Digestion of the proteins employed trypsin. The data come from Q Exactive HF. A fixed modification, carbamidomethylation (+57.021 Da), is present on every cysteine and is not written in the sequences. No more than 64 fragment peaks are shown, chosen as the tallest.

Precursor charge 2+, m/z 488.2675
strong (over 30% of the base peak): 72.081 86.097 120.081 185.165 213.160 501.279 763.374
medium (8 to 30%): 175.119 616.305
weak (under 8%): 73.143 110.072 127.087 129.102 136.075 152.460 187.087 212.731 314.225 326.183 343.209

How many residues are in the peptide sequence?
The peptide has 9 residues.

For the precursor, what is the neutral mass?
The m/z less the proton mass (1.00728), all multiplied by 2, is 974.520 Da.

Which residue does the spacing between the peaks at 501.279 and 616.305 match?
The gap comes to 115.026. The residue that fits is aspartate (D), residue mass 115.027.

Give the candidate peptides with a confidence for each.
  LVFDSAPAR, probability 0.99

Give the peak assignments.
72.08 (imm(V)) | 86.10 (imm(L/I)) | 120.08 (imm(F)) | 175.12 (y1) | 185.17 (a2) | 213.16 (b2) | 326.18 (y3-NH3) | 343.21 (y3) | 501.28 (y5) | 616.31 (y6) | 763.37 (y7)